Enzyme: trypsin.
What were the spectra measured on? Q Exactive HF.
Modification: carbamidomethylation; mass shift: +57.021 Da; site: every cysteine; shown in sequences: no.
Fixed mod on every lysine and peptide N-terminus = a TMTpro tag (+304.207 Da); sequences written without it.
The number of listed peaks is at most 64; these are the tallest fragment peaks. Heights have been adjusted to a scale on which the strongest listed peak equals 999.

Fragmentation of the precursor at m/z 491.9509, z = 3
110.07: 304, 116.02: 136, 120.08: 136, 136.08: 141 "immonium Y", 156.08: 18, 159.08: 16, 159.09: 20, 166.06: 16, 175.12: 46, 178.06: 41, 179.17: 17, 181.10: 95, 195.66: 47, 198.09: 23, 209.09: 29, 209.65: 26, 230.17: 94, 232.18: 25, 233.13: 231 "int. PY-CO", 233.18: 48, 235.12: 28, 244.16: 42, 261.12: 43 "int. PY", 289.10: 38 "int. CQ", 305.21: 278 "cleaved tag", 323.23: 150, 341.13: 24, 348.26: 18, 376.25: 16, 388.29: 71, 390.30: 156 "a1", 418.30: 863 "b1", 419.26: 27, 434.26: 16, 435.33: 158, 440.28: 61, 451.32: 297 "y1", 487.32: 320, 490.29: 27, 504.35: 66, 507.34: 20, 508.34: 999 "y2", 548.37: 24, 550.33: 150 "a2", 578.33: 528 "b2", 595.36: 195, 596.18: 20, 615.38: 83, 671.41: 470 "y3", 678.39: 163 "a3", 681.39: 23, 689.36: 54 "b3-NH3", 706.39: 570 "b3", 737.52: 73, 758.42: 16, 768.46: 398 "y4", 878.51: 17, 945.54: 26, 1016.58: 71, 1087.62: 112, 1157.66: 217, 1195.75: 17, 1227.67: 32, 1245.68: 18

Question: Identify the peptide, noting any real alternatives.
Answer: LCQPYGK
Certainty: 99%

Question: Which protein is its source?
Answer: RNA-binding motif, single-stranded-interacting protein 1 (Rbms1, Q5PQP1), residues 81 to 87 (not unique: other genes encoding it, 3).

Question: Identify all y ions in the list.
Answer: y1, y2, y3 and y4.

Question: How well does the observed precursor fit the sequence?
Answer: Using the theoretical m/z of 491.9508, one obtains an error of +0.1 ppm.

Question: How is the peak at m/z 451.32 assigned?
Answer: That's y1 at m/z 451.32, in other words the last residue (K), charge 1+.